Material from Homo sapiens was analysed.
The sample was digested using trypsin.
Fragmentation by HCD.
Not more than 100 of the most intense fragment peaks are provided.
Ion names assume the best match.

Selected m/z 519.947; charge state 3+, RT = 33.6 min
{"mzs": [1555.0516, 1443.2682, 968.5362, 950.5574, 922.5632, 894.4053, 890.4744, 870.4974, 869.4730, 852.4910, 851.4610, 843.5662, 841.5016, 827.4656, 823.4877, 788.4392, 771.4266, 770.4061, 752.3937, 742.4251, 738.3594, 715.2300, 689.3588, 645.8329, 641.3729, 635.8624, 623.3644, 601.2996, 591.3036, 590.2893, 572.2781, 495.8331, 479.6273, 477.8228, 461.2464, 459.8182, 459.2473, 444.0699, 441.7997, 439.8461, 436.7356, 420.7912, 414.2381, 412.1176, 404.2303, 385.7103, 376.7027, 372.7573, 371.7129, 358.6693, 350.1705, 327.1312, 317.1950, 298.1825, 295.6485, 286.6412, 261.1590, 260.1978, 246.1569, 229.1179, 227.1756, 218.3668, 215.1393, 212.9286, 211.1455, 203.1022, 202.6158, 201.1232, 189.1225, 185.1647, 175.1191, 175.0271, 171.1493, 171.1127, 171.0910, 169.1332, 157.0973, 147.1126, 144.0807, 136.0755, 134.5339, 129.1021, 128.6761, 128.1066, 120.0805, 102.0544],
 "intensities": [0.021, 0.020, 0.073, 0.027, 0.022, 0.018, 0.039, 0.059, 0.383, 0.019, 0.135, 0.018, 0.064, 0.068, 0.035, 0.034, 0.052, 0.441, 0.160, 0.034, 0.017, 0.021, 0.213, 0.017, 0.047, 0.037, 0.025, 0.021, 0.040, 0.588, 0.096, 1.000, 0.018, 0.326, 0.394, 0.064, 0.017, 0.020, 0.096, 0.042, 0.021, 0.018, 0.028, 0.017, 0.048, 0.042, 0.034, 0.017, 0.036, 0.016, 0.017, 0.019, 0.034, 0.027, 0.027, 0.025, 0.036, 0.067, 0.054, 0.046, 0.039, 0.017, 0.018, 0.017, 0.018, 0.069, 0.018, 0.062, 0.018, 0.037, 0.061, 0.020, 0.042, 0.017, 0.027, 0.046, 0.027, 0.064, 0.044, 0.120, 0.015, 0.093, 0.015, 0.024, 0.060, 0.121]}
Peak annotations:
ion	m/z
y1 +R	175.1191
y2 +A	246.1569
y3 +A	317.1950
y4 +S	404.2303
y4^2	202.6158
y5 +G	461.2464
y6 +E	590.2893
y6^2	295.6485
y7 +V	689.3588
y8 +V	788.4392
b5	641.3729
b6 +E	770.4061
b6^2	385.7103
b7 +V	869.4730
b8 +V	968.5362
y6-H2O	572.2781
y6-H2O^2	286.6412
b6-H2O	752.3937
b6-H2O^2	376.7027
b7-H2O	851.4610
int. DL-CO	201.1232
int. DL	229.1179
imm E	102.0544
Top candidate: [Acetyl]-TIRDLEVVEGSAAR
Confidence in the match: secure, 99%
Other contenders: n/a
Chemical formula: C65H112N20O24 | Intensity explained: 48% | From protein: Myosin light chain kinase, smooth muscle (MYLK, Q15746) | Species: Homo sapiens | Observed mass: 1556.819 Da | Order not shown by the fragments: T1-L5